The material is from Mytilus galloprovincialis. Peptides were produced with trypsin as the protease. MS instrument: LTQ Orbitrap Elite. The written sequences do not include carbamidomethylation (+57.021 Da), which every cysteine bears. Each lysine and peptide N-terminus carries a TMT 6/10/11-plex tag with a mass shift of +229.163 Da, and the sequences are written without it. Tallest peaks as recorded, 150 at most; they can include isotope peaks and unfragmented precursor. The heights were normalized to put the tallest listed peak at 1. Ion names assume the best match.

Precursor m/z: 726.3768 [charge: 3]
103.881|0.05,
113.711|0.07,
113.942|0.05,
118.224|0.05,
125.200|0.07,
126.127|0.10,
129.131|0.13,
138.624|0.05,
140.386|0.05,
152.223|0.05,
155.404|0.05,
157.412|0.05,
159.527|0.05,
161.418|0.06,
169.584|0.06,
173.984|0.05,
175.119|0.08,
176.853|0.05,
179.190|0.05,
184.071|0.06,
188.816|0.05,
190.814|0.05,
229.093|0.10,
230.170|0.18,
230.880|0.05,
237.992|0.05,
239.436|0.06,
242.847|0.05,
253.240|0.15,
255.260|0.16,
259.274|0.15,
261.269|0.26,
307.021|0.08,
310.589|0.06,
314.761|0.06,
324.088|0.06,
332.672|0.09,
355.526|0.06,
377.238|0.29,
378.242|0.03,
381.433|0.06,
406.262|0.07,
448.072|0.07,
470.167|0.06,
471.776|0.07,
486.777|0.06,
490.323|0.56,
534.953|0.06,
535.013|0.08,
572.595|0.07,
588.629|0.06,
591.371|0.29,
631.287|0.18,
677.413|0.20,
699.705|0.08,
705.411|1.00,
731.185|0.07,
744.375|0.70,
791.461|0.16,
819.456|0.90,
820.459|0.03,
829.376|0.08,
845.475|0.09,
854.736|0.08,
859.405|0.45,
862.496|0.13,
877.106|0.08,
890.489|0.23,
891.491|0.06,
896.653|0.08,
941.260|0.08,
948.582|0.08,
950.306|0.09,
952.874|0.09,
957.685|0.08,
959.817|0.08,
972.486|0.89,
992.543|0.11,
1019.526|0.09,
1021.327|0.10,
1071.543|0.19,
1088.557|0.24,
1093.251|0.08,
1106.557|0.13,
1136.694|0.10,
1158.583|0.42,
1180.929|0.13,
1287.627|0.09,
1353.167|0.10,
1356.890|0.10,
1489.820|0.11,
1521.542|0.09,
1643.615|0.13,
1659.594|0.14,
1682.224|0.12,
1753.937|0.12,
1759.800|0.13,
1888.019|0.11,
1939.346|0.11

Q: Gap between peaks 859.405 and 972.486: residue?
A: The step is 113.081; leucine or isoleucine (L/I) has residue mass 113.084 and matches it.

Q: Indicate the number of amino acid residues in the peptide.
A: Residues: 17.

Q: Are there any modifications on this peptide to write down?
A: No, none.

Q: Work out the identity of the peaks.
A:
| m/z | ion |
|---|---|
| 175.119 | y1 |
| 631.287 | y5 |
| 744.375 | y6 |
| 859.405 | y7 |
| 972.486 | y8 |
| 1071.543 | y9 |
| 1158.583 | y10 |
| 1287.627 | y11 |
| 377.238 | b1 |
| 490.323 | b2 |
| 591.371 | b3 |
| 705.411 | b4 |
| 819.456 | b5 |
| 890.489 | b6 |
| 1019.526 | b7 |
| 1106.557 | b8 |
| 1088.557 | b8-H2O |
| 677.413 | a4 |
| 791.461 | a5 |
| 862.496 | a6 |
| 229.093 | int NN |
| 230.170 | cleaved tag |
| 126.127 | reporter |
| 129.131 | reporter |
| 378.242 | b1 isotope |
| 820.459 | b5 isotope |
| 891.491 | b6 isotope |

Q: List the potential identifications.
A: FITNNAESVIDINNNNR [firm]

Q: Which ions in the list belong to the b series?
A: b1, b2, b3, b4, b5, b6, b7 and b8.

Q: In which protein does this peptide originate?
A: Hemicentin (MGAL_10B052986, A0A8B6GHQ6), residues 3438 to 3454; it is shared, with other genes numbering 1.

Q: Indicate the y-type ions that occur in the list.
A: y1, y5, y6, y7, y8, y9, y10 and y11.